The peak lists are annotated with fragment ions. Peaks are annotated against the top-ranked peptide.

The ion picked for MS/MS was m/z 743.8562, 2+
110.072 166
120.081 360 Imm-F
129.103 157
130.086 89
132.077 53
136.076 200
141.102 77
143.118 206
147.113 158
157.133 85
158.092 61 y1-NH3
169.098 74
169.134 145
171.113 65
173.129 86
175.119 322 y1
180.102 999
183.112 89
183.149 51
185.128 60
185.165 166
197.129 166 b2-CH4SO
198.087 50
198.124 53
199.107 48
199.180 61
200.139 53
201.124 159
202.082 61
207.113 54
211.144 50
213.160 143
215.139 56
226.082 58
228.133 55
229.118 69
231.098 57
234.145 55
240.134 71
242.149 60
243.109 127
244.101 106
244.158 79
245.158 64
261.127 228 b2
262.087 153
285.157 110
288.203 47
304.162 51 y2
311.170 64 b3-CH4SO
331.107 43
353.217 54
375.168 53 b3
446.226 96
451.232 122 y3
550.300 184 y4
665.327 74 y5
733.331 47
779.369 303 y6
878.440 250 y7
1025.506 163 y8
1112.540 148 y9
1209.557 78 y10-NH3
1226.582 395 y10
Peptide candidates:
- IM(+15.99)NSFVNDVFER (99%)
Chemical formula: C65H99N17O21S
Calculated mass: 1485.6922 Da
Matched intensity: 37%
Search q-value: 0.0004
Observed mass: 1485.698 Da
Cleavage: one end was not made by the enzyme

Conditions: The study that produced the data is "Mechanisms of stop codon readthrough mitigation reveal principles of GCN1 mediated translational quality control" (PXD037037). The study's record names Caenorhabditis elegans and Homo sapiens. The protein sample was treated with trypsin for digestion. Acquisition: HCD on Q Exactive HF.